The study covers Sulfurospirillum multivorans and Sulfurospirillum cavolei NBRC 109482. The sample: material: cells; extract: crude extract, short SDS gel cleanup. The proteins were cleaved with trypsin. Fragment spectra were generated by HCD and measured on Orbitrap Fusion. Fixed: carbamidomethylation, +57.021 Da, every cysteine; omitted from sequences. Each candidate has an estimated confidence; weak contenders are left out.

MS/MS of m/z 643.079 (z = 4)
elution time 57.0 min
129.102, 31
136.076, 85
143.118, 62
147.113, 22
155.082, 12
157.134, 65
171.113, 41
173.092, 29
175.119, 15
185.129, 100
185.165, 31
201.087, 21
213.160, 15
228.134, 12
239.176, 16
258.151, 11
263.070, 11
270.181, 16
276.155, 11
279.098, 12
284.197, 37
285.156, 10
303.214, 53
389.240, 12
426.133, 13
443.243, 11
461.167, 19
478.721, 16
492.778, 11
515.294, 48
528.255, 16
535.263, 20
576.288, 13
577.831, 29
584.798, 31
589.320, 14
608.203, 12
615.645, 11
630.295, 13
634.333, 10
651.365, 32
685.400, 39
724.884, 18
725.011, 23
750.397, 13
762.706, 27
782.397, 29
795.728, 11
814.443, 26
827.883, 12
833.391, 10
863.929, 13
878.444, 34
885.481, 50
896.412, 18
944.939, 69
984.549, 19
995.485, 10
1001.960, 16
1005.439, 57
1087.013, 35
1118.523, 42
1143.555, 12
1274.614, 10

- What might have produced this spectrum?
  IAVLGLNPHAGDHGVIGDEDAEIEK, 99%

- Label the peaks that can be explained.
  y1-18 = 129.10, y1 = 147.11, a2 = 157.13, b2 = 185.13, int VLG = 270.18, y2 = 276.16, b3 = 284.20, int GLN = 285.16, y3 = 389.24, y5 = 589.32, y18^3 = 630.30, y21^3 = 725.01, y22^3 = 762.71, y23^3 = 795.73, y16^2 = 827.88, y7 = 833.39, y17^2 = 896.41, y18^2 = 944.94, y19^2 = 1001.96, y9 = 1005.44, y21^2 = 1087.01, y10 = 1118.52, y22^2 = 1143.56, y12 = 1274.61
Further peaks fit a co-eluting peptide: EAYDM[Oxidation]FGLVAEGLPDKR, charge 3, m/z 642.98; its peaks: y1 = 175.12, b2 = 201.09, y2 = 303.21, y4 = 515.29, y6 = 685.40, y7 = 814.44, y8 = 885.48, y9 = 984.55